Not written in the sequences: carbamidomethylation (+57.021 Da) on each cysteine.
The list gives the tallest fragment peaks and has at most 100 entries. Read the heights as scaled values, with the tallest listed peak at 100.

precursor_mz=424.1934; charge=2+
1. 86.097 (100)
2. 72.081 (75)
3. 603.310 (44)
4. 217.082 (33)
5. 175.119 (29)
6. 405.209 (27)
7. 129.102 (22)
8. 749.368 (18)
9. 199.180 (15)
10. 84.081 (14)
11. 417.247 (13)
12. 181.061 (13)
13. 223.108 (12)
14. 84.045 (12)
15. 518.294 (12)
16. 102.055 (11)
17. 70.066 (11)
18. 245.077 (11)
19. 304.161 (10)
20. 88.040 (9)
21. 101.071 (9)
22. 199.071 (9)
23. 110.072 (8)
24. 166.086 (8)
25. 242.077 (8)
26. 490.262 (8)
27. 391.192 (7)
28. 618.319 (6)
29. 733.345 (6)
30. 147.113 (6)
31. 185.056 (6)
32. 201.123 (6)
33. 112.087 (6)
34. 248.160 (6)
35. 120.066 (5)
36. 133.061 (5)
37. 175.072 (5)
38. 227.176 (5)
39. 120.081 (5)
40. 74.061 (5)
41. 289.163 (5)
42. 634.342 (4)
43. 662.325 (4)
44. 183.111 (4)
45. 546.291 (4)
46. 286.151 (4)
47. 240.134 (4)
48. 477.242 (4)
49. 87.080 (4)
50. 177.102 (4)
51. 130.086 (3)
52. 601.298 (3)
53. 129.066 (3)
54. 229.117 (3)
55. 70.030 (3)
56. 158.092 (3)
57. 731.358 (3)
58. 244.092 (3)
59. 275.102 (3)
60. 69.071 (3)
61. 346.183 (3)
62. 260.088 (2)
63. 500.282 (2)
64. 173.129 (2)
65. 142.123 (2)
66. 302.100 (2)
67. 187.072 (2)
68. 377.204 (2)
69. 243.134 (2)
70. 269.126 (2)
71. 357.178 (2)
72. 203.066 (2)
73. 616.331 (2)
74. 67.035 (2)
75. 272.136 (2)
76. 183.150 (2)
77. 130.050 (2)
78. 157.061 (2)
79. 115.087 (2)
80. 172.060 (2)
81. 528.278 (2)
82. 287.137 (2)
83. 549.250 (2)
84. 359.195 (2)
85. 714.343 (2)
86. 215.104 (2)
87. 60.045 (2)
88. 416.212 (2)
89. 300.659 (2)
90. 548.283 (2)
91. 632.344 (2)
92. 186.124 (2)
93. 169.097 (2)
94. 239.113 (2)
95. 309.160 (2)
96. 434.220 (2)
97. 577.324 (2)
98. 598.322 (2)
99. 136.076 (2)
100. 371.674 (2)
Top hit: EDGEEIR
Confidence in the match: moderate
Also possible: EDGEIER [very weak]
The peaks leave doubt about the order of one residue pair.
What each peak is (first sequence): {"84.045": "immonium E-18", "86.097": "immonium L/I", "88.040": "immonium D", "102.055": "a1", "112.087": "immonium R-17", "158.092": "y1-17", "175.119": "y1", "217.082": "a2", "245.077": "b2", "302.100": "b3", "417.247": "y3", "528.278": "y4-18", "546.291": "y4", "603.310": "y5"}

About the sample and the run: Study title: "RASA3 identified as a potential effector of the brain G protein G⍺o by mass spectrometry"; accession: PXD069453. The material is from Mus musculus. Sample details: material: whole brain lysate immunoprecipitate; treatment: anti-Gαo IP, GTPγS; dose: 100 µM nucleotide; extract: gel plug in-gel tryptic digest. Protein cleavage by trypsin. For these measurements the instrument was Q Exactive Plus and fragmentation was done by HCD.